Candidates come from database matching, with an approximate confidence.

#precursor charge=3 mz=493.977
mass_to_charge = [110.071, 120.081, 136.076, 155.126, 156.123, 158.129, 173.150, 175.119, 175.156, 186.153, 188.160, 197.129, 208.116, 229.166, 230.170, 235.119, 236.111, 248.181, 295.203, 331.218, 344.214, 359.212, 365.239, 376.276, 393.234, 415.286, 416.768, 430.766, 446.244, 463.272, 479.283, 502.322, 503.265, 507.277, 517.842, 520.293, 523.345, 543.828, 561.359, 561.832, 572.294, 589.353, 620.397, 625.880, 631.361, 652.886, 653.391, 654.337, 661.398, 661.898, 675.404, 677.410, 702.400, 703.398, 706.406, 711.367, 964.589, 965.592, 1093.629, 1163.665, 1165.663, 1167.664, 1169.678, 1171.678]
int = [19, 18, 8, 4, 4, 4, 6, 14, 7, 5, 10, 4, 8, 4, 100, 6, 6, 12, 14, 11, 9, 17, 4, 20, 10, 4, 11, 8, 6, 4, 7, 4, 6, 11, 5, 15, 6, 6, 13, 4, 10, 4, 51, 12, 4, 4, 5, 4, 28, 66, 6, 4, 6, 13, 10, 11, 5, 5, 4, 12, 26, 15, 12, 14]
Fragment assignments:
376.276 y1
523.345 y2
620.397 y3
517.842 y5^2
561.359 y6^2
359.212 b1
446.244 b2
503.265 b3
430.766 b4^2
331.218 a1
502.322 internal SGK(tmt)
120.081 F immonium
230.170 intact tag
Likeliest peptide: (tmt)-ESGK(tmt)PFK(tmt) - high, 99%
Mods: a TMT 6/10/11-plex tag on the N-terminus, a TMT 6/10/11-plex tag on K4 and a TMT 6/10/11-plex tag on K7; Molecular formula: C60[13C]12H117N12[15N]3O17; Monoisotopic mass: 1478.9065 Da; Bonds covered: 6 of 6; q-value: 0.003; Source protein: Galectin-3 (LGALS3, P17931); Residues: 193-199; Residues whose order the peaks leave open: none

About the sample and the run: The sample is from Homo sapiens. Sample conditions: strain: HUDEP2; material: cells; mixed conditions: wild type and HBB knockout. The digest was prepared with trypsin. Instrument: LTQ Orbitrap; fragmentation: HCD.